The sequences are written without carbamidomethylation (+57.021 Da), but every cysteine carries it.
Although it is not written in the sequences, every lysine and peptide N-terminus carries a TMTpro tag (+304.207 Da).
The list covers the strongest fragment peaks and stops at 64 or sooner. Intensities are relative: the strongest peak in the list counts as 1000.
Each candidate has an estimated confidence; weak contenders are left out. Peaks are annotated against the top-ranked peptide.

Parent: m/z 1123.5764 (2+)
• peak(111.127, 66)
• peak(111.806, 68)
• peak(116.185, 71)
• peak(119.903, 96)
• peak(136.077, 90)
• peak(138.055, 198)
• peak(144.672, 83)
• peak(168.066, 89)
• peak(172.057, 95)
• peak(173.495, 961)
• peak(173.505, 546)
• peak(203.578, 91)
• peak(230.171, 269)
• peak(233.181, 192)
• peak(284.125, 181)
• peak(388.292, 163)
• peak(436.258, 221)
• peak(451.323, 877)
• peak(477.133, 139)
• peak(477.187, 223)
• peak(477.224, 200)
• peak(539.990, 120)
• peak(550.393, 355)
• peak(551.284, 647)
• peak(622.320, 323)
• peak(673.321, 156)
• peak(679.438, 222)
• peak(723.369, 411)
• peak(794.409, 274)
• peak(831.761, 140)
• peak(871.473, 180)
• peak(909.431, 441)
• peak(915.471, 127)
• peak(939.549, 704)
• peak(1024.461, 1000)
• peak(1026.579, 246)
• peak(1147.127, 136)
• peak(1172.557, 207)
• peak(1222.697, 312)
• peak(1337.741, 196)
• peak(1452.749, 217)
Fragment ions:
* 451.323 = y1
* 550.393 = y2
* 679.438 = y3
* 939.549 = y5
* 1026.579 = y6
* 1222.697 = y8
* 1337.741 = y9
* 1452.749 = y10
* 436.258 = b1
* 551.284 = b2
* 622.320 = b3
* 723.369 = b4
* 794.409 = b5
* 909.431 = b6
* 1024.461 = b7
* 673.321 = internal PSPYEV
* 136.077 = Y immonium
Best hit: MDATAN[+0.9840]DVPSPYEVK (99%)
Chemical formula: C86[13C]14H158N18[15N]4O33S; Error: -2.3 ppm; Intensity explained: 59%; Backbone bonds with an ion: 12 of 14; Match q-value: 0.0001; Protein's organism: Mus musculus; Residues the ladder does not order: V8-P9, P11-Y12

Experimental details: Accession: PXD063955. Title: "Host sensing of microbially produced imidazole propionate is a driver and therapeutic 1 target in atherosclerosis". Sample origin: Mus musculus. Digestion enzyme: trypsin. MS2 spectra: HCD, acquired on Orbitrap Fusion.